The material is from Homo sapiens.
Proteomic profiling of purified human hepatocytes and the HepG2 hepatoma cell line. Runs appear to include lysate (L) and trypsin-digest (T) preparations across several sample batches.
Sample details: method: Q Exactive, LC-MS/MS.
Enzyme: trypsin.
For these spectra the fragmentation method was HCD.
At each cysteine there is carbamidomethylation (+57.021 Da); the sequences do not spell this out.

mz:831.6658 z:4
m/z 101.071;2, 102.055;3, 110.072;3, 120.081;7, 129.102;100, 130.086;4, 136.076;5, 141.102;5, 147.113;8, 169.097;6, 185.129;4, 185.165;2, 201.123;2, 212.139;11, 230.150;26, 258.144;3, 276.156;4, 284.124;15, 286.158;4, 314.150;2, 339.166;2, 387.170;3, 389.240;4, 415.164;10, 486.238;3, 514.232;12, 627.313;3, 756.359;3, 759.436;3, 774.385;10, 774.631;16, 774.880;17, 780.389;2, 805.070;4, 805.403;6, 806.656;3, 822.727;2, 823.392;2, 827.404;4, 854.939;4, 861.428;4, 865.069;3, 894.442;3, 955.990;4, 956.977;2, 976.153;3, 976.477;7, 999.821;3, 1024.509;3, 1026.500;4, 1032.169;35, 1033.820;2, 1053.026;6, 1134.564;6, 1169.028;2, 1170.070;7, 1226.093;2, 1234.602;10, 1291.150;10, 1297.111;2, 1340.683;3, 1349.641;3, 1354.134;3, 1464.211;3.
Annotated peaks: 147.113 is y1; 276.156 is y2; 389.240 is y3; 759.436 is y6; 955.990 is y16^2+; 1024.509 is y17^2+; 1053.026 is y18^2+; 1134.564 is y19^2+; 1170.070 is y20^2+; 780.389 is y20^3+; 1234.602 is y21^2+; 823.392 is y21^3+; 1291.150 is y22^2+; 1340.683 is y23^2+; 976.153 is y25^3+; 999.821 is y26^3+; 1032.169 is y27^3+; 774.385 is y27^4+; 230.150 is b2; 822.727 is b22^3+; 129.102 is y1-H2O; 130.086 is y1-NH3; 258.144 is y2-H2O; 854.939 is y14-NH3^2+; 1226.093 is y21-NH3^2+; 212.139 is b2-H2O; 314.150 is b6-NH3^2+; 827.404 is p-NH3^4+; 141.102 is internal PA-CO; 169.097 is internal PA; 284.124 is internal PAD; 415.164 is internal PADM; 514.232 is internal PADMV; 101.071 is immonium Q; 102.055 is immonium E; 110.072 is immonium H; 120.081 is immonium F; 136.076 is immonium Y; 774.631 is y27^4+ isotope; 774.880 is y27^4+ 2nd isotope
First choice: TKPADMVIEAYGHGQRTFGENYVQELLEK
Assignment confidence: 99%
Runners-up: nothing close
Elemental formula: C147H227N39O47S | Bond coverage: 16 of 28 | Species: Homo sapiens